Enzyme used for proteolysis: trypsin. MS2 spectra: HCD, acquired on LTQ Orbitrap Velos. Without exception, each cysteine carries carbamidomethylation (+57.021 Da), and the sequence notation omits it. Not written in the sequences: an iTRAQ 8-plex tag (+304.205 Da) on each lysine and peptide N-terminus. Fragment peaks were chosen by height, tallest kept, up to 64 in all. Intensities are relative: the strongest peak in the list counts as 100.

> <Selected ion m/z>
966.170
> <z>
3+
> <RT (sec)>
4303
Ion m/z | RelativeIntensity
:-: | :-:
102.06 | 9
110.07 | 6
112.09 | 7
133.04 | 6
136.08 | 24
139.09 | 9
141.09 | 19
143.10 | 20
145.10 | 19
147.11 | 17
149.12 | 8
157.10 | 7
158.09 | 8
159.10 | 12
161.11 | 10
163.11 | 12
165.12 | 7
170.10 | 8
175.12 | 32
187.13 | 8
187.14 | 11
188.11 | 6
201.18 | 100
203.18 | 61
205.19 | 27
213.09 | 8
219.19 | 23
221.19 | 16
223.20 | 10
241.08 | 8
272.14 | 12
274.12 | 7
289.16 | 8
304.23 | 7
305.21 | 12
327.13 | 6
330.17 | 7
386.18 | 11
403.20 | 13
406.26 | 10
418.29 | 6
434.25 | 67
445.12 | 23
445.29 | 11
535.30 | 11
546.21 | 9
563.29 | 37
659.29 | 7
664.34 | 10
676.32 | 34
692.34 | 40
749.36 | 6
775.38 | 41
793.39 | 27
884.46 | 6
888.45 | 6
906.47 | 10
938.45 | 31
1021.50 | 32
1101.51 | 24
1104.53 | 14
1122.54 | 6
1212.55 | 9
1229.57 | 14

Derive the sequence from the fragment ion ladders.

The precursor appears at m/z 966.170 with charge 3+; its neutral mass is 2895.488 Da.

Series: y; read from: C-terminus; start: water plus a proton (19.018):
y1 175.12: +156.10 = R
y2 289.16: +114.04 = N
y3 403.20: +114.04 = N
y5 676.32: +273.12 = a gap that fits C(+57.02) + L/I, or S + W (order open)
y6 775.38: +99.06 = V
y7 938.45: +163.07 = Y
y8 1101.51: +163.06 = Y
y9 1229.57: +128.06 = Q
From the last y ion up to MH+: 1666.93 = a gap (residues unknown)

b-ion ladder, read starting at the N-terminus, from a single proton (1.007):
b1 434.25: +433.24 = E with the terminal +304.21
b2 563.29: +129.04 = E
b3 692.34: +129.05 = E
b4 793.39: +101.05 = T
b5 906.47: +113.08 = L/I
b6 1021.50: +115.03 = D
b7 1122.54: +101.04 = T

The complement of y 1229.57 lies 545.39 from b 1122.54: a gap that fits K(+304.21) + L/I (order open)

Result: EEETLDT[gap 545.39]QYYV[gap 273.12]NNR, incomplete where a mass is shown. Mass does not tell L from I, so L stands for either.

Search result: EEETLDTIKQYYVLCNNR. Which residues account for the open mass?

IK(+304.21) accounts for the 545.39 gap (calc. 545.384).
LC(+57.02) accounts for the 273.12 gap (calc. 273.115).
Its calculated mass is 2895.490 Da, and the precursor gives 2895.488.

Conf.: 99%
Marked peaks: Imm-E (102.06); Imm-R-NH3 (112.09); Imm-C(cam) (133.04); Imm-Y (136.08); y1-NH3 (158.09); y1 (175.12); y2-NH3 (272.14); internal LC (274.12); y2 (289.16); whole tag (305.21); internal YY (327.13); internal TLD (330.17); y3-NH3 (386.18); y3 (403.20); a1 (406.26); b1 (434.25); a2 (535.30); y4-NH3 (546.21); b2 (563.29); y5-NH3 (659.29); a3 (664.34); y5 (676.32); b3 (692.34); y6 (775.38); b4 (793.39); b5-H2O (888.45); b5 (906.47); y7 (938.45); b6 (1021.50); y8 (1101.51); b7-H2O (1104.53); b7 (1122.54); y9-NH3 (1212.55); y9 (1229.57)